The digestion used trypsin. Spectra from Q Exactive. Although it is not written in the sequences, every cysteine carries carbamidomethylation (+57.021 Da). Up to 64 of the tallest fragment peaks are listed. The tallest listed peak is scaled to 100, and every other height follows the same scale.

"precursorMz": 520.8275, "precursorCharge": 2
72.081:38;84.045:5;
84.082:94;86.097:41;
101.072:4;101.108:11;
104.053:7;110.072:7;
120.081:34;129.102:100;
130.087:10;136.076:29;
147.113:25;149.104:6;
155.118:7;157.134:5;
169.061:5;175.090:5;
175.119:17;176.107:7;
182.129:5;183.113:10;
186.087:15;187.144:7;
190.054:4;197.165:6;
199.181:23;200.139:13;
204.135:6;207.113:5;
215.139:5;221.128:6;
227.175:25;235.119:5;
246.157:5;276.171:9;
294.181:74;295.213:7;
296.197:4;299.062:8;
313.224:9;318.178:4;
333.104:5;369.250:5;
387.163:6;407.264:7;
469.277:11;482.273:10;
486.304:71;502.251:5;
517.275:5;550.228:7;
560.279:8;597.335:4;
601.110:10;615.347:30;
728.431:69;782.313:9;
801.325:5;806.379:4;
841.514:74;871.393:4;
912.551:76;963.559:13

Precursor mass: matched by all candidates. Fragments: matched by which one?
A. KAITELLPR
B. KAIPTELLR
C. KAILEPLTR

C.

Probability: 0.99
What each peak is:
y(1) +R: 175.119
y(4) +PLT: 486.304
y(5) +E: 615.347
y(6) +L: 728.431
y(7) +I: 841.514
y(8) +A: 912.551
b(2) +KA: 200.139
b(3) +I: 313.224
y(4)-NH3: 469.277
y(5)-H2O: 597.335
b(2)-H2O: 182.129
b(2)-NH3: 183.113
b(3)-H2O: 295.213
b(3)-NH3: 296.197
a(1): 101.108
internal LT-CO: 187.144
internal IL-CO: 199.181
internal LT: 215.139
internal IL: 227.175
E-H2O immonium: 84.045
K-NH3 immonium: 84.082
L/I immonium: 86.097